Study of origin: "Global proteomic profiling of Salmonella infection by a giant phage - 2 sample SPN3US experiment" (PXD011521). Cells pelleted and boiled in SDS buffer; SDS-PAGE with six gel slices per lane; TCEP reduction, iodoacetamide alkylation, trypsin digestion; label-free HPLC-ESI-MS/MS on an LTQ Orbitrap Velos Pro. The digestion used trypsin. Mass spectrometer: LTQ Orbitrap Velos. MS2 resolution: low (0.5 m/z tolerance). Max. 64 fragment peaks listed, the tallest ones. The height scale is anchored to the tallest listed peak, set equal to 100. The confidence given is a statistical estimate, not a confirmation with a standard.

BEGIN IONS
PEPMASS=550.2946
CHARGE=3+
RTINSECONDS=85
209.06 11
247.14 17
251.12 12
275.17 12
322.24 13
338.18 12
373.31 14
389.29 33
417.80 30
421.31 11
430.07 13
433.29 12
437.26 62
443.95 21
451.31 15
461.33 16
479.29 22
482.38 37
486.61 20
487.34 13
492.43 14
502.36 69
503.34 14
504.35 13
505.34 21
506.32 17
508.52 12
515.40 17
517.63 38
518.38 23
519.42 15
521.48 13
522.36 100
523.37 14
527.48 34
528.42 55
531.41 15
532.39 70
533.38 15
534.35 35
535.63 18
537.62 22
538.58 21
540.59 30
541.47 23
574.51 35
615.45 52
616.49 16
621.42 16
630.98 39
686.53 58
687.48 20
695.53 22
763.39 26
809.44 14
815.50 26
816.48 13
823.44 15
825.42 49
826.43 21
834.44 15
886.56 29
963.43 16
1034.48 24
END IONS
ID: FGISETQAEAILELK (prob. 99%)
Theoretical neutral mass: 1647.8720 Da; Precursor mass error: -6.0 ppm; Bonds covered: 8 of 14; Observed mass: 1647.862 Da
Peaks accounted for:
389.29  y3
502.36  y4
615.45  y5
686.53  y6
815.50  y7
886.56  y8
443.95  y8^2+
534.35  b5
763.39  b7
834.44  b8
417.80  b8^2+
963.43  b9
482.38  b9^2+
1034.48  b10
517.63  b10^2+
574.51  b11^2+
630.98  b12^2+
695.53  b13^2+
373.31  b7-H2O^2+
503.34  y4 iso1
616.49  y5 iso1
687.48  y6 iso1
816.48  y7 iso1